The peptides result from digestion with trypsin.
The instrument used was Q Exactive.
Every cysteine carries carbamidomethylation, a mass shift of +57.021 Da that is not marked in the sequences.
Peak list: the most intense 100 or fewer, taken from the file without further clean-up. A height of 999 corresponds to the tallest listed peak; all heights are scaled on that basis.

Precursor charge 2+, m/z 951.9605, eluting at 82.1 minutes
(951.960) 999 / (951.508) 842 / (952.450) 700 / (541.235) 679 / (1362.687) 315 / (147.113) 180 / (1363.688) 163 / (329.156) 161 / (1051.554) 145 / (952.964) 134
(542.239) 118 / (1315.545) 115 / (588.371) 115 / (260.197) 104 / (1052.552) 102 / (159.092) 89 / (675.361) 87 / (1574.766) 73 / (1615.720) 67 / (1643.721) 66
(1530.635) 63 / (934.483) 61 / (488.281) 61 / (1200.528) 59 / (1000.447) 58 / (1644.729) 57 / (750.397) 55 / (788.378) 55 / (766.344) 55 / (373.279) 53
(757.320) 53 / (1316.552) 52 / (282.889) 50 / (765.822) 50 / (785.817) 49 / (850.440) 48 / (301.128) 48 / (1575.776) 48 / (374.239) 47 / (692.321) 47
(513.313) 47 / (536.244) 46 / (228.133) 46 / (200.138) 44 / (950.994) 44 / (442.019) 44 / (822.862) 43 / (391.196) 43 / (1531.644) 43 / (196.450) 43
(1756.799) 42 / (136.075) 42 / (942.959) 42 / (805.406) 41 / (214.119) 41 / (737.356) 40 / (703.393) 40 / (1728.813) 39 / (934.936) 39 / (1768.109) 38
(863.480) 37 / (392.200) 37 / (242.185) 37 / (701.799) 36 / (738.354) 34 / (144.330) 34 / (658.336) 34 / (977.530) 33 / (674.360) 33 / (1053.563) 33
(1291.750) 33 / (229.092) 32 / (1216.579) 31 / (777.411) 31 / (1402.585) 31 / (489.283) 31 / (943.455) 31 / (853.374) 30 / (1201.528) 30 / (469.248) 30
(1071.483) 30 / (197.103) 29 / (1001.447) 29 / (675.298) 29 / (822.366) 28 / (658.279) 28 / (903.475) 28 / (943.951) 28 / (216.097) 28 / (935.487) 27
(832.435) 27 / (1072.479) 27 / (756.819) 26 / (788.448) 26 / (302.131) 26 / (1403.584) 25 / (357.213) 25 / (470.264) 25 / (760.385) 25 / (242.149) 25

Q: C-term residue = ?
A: K, lysine.

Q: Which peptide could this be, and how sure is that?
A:
1. GRDPDPQSFAEDSQLLK [99%]

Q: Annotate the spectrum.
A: y1 (147.113); y2 (260.197); y3 (373.279); y5 (588.371); y6 (703.393); y7 (832.435); y8 (903.475); y12 (1362.687); y14 (1574.766); b3 (329.156); b5 (541.235); b7 (766.344); b8 (853.374); b9 (1000.447); b10 (1071.483); b10^2 (536.244); b11 (1200.528); b12 (1315.545); b12^2 (658.279); b13 (1402.585); b13^2 (701.799); b14 (1530.635); b14^2 (765.822); b15 (1643.721); b15^2 (822.366); b16 (1756.799); y2-18 (242.185); b2-17 (197.103); b14-18^2 (756.819); b14-17^2 (757.320); a7 (738.354); a15 (1615.720); a16 (1728.813); p-18^2 (942.959); p^2 (951.960); int. QS (216.097); int. QL (242.149); b5 13C (542.239); b15^2 13C (822.862); p-18^2 13C (943.455); p-18^2 13C2 (943.951); b9 13C (1001.447); b10 13C (1072.479); b11 13C (1201.528); b12 13C (1316.552); y12 13C (1363.688); b13 13C (1403.584); b14 13C (1531.644); y14 13C (1575.776); b15 13C (1644.729)